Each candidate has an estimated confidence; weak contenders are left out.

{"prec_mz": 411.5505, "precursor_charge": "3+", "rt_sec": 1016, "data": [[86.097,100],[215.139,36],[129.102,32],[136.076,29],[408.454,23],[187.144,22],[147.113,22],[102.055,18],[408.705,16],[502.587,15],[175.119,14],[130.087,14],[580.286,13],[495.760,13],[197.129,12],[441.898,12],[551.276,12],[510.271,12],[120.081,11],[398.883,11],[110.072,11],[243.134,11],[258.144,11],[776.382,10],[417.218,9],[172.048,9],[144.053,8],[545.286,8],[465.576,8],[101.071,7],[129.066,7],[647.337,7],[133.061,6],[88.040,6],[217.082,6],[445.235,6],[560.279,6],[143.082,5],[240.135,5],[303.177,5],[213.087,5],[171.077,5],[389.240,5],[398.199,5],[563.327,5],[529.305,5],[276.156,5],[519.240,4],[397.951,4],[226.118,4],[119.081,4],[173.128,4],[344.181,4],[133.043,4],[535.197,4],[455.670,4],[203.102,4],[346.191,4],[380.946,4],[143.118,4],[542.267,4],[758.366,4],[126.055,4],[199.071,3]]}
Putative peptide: LETLEKENEK (99%)
Modified residues: none | Formula: C52H89N13O21 | Calculated mass: 1231.6296 Da | Explained intensity: 46% | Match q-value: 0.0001 | Protein: Ankyrin repeat protein 1 (GL50803_009720, A8B5M0) | Residues: 617-626 | Stretches of unproven order: E7-N8
Marked peaks: Imm-L/I at 86.097; Imm-E at 102.055; y1-H2O at 129.102; y1-NH3 at 130.087; y1 at 147.113; a2 at 215.139; b2 at 243.134; y2-H2O at 258.144; y2 at 276.156; b3 at 344.181; y7++ at 445.235; y8++ at 495.760; y4 at 519.240; y9-H2O++ at 551.276; y9++ at 560.279; y5 at 647.337; y6-H2O at 758.366; y6 at 776.382

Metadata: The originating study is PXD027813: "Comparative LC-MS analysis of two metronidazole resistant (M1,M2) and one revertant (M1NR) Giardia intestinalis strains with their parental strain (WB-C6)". Taxon: Giardia lamblia ATCC 50803. Experimental condition: material: trophozoite cells; medium: TYI-S-33; strain: WB-C6; genotype: parental, metronidazole sensitive. Proteins were digested with trypsin. The mass spectrometer used was Q Exactive Plus, with HCD as the fragmentation method.